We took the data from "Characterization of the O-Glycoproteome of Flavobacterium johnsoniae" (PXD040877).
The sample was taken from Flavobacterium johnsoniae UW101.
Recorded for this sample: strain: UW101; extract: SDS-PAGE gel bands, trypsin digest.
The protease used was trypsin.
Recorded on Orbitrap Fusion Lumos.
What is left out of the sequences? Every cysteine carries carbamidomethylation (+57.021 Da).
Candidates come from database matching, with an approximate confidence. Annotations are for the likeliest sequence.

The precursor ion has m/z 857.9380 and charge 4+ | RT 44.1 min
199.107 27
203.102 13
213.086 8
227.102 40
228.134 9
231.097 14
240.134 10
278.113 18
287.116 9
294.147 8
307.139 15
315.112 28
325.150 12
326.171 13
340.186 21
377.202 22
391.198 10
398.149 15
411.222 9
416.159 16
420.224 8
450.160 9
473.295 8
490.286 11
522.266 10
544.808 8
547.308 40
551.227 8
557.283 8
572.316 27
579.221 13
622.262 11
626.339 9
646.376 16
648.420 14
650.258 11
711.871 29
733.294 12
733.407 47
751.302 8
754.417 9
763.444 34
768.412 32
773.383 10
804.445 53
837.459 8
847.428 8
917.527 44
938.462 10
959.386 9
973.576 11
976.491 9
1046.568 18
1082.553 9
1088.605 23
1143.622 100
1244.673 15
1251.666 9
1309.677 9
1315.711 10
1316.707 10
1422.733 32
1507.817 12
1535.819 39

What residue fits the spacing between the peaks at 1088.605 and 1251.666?
Here the gap is 163.061, a match for tyrosine (Y) with its residue mass of 163.063.

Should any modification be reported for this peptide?
None to report.

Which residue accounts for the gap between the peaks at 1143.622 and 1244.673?
The distance between the peaks is 101.051, which fits the residue mass of threonine (T), 101.048.

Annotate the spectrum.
{"TP internal": 199.107, "TE-CO internal": 203.102, "DP internal": 213.086, "PE internal": 227.102, "NI internal": 228.134, "TE internal": 231.097, "PGC internal": 315.112, "DPI internal": 326.171, "PEI internal": 340.186, "y3": 377.202, "PEIA internal": 411.222, "PGCT internal": 416.159, "DYGN internal": 450.160, "y4": 490.286, "b10^2+": 544.808, "y5": 547.308, "y11^2+": 572.316, "PGCTY internal": 579.221, "b11^2+": 626.339, "y6": 646.376, "b6": 648.420, "PGCTYA internal": 650.258, "b13^2+": 711.871, "y7": 733.407, "b7": 763.444, "b14^2+": 768.412, "y8": 804.445, "y9": 917.527, "y18-H2O^2+": 938.462, "b9": 973.576, "y10": 1046.568, "b10": 1088.605, "y11": 1143.622, "y12": 1244.673, "b11": 1251.666, "y13": 1315.711, "y13 13C": 1316.707, "b13": 1422.733, "a14": 1507.817, "b14": 1535.819}

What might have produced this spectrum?
IKGLHVDPIDYGNIPGCTYATPEIASVGLTEK, 0.99

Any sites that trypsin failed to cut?
1, after K2.

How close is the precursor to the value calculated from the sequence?
Referenced to the computed m/z of 857.9406, the error is -3.0 ppm.

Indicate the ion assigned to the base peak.
m/z 1143.622 is labelled y11, which refers to the last 11 residues (PEIASVGLTEK), charge 1+.